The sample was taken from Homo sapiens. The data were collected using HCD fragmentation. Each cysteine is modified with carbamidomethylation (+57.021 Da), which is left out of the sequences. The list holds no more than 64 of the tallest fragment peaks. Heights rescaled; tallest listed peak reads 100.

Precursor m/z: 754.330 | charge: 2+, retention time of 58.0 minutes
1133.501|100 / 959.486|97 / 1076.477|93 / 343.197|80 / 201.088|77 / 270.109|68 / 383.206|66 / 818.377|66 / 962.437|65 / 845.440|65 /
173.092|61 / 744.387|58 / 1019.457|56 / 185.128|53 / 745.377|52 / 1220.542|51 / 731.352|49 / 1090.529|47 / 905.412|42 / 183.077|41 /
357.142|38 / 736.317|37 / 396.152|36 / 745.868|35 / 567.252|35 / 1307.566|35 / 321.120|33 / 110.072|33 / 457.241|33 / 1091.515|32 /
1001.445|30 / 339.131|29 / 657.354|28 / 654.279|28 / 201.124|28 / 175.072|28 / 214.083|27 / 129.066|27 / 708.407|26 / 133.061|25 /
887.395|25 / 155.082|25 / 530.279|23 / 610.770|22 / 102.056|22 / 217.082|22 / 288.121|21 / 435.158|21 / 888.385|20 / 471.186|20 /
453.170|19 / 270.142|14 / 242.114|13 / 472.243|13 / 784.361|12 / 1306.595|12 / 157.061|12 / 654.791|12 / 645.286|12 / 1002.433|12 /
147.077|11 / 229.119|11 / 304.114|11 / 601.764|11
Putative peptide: EASSGGGGSSSNFHIN
Match confidence: near certain, 99%
Calculated monoisotopic mass: 1506.6335 Da
Matched intensity: 57%
Bonds covered: 12 of 15
From protein: Keratin, type I cytoskeletal 15 (KRT15, P19012)
Protein positions: 424-439
Organism: Homo sapiens
Neutral mass: 1506.645 Da
Marked peaks: a1 102.056, immonium H 110.072, y1 133.061, internal-SS-CO 147.077, internal-SS-H2O 157.061, a2 173.092, internal-SS 175.072, b2-H2O 183.077, b2 201.088, y2-NH3 229.119, b3-H2O 270.109, b3 288.121, b4-H2O 357.142, y3 383.206, b6-H2O 471.186, y4 530.279, y12 2+ 567.252, y13-H2O 2+ 601.764, y13 2+ 610.770, y14-H2O 2+ 645.286, y14 2+ 654.279, y6 731.352, y7 818.377, y8-H2O 887.395, y8-NH3 888.385, y8 905.412, y9 962.437, y10-H2O 1001.445, y10-NH3 1002.433, y10 1019.457, y11 1076.477, y12 1133.501, y13 1220.542, y14 1307.566